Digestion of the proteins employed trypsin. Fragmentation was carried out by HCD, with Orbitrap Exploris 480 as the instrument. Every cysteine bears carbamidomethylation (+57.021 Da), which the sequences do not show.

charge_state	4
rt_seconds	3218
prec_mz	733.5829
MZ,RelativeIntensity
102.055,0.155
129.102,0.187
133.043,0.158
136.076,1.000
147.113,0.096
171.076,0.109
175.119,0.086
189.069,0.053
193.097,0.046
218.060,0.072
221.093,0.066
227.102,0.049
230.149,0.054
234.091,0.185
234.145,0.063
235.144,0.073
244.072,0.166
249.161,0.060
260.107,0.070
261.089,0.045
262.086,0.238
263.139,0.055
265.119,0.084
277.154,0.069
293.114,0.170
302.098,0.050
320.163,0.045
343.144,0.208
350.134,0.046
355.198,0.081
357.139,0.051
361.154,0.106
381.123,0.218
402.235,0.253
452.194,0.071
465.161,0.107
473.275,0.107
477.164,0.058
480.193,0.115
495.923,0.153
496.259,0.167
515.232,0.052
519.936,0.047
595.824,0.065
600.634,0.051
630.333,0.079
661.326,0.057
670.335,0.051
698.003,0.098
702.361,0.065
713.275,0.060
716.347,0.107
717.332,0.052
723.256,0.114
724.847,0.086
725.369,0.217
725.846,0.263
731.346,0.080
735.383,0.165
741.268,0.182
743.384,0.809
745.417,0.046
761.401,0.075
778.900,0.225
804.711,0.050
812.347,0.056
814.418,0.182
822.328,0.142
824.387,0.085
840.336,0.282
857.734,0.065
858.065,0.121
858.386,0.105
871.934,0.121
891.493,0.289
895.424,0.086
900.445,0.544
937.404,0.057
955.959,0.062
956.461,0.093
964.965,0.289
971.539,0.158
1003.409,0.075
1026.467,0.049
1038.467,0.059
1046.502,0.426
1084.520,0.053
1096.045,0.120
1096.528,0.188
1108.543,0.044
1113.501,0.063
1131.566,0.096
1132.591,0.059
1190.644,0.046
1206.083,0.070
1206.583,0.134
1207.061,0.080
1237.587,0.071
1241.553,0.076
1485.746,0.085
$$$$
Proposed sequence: CTVCGYVYEGDAAPEKCPLCKAPASK (confidence 99%)
Modifications: only the fixed ones
Molecular formula: C124H195N33O41S4
Theoretical neutral mass: 2930.3071 Da
Explained intensity: 75%
Bond coverage: 19 of 25
Residues whose order the peaks leave open: C1-T2, G5-Y6, P14-E15, P18-L19, C20-K21, P23-A24
Identified fragments:
  136.076 imm(Y)
  743.384 y13^2+
  900.445 y17^2+
  1046.502 y19^2+
  964.965 y18^2+
  840.336 b7
  402.235 y4
  262.086 b2
  778.900 y14^2+
  381.123 CGY internal
  725.369 PEKCPL internal
  343.144 b3-H2O
  129.102 y1-H2O
  234.091 a2
  814.418 y15^2+
  741.268 b6
  293.114 YE internal
  496.259 y13^3+ M+1
  244.072 b2-H2O
  133.043 a1
  971.539 y9
  102.055 imm(E)
  495.923 y13^3+
  822.328 b7-H2O
  1206.583 y22^2+ M+1
  871.934 y16^2+
  858.065 y23^3+ M+1
  1096.045 y20^2+
  480.193 VCGY internal
  723.256 b6-H2O
  465.161 YEGD internal
  473.275 y5
  361.154 b3
  698.003 y19^3+
  1131.566 y10
  147.113 y1
  956.461 y18-NH3^2+
  1485.746 y13
  265.119 YE-CO internal
  355.198 PEK internal
  630.333 y11^2+
  761.401 y7
  1003.409 b8
  235.144 YV-CO internal
  218.060 CG internal
  1206.083 y22^2+
  260.107 VC internal
  221.093 GY internal
  857.734 y23^3+
  234.145 y2
  955.959 y18-H2O^2+
  713.275 a6
  812.347 a7
  263.139 YV internal
  515.232 PEKC internal
  600.634 y17^3+
  302.098 EGD internal
  227.102 PE internal
  193.097 GY-CO internal
  350.134 YEG internal
  320.163 GYV internal